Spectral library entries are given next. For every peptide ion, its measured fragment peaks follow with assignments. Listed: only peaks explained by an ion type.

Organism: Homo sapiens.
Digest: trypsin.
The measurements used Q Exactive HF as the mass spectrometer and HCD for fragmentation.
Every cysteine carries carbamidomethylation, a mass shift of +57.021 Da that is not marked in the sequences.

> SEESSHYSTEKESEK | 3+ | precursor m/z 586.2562
129.102,40 = y1-H2O;
130.086,9 = y1-NH3;
136.076,6 = Y immonium;
147.113,18 = y1;
189.087,100 = a2;
199.072,7 = b2-H2O;
217.082,67 = b2;
225.098,8 = internal SH;
258.145,6 = y2-H2O;
301.129,4 = internal HY;
312.129,6 = internal SSH;
346.125,5 = b3;
363.188,14 = y3;
441.170,8 = internal ESSH;
469.228,5 = y8^2+;
492.232,9 = y4;
550.759,4 = y9^2+;
580.250,4 = parent-H2O^3+;
619.287,23 = y10^2+;
662.804,16 = y11^2+;
688.786,6 = b12-H2O^2+;
697.317,7 = y12-H2O^2+;
706.321,40 = y12^2+;
749.361,5 = y6;
761.836,48 = y13-H2O^2+;
770.841,76 = y13^2+;
826.359,12 = y14-H2O^2+;
835.366,11 = y14^2+;
850.414,11 = y7;
937.446,35 = y8;
1100.512,29 = y9
Est. probability: 0.99

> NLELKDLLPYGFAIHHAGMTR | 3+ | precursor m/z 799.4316
175.120,41 = y1;
200.140,50 = a2;
201.123,23 = internal DL-CO;
228.134,71 = b2;
229.116,22 = internal DL;
318.146,14 = internal PYG;
357.176,46 = b3;
405.195,19 = y7^2+;
464.228,15 = y4;
535.266,36 = y5;
599.309,30 = y11^2+;
672.326,69 = y6;
713.382,17 = b6;
729.358,100 = y13^2+;
785.891,19 = y14^2+;
809.385,58 = y7;
826.463,16 = b7;
899.955,25 = y16^2+;
900.456,35 = y16^2+ isotope;
922.466,31 = y8;
939.558,23 = b8;
964.010,23 = y17^2+;
993.501,26 = y9;
1140.569,15 = y10;
1197.605,43 = y11;
1198.629,31 = parent^2+;
1199.678,36 = b10;
1360.675,14 = y12;
1457.717,77 = y13
Est. probability: 0.90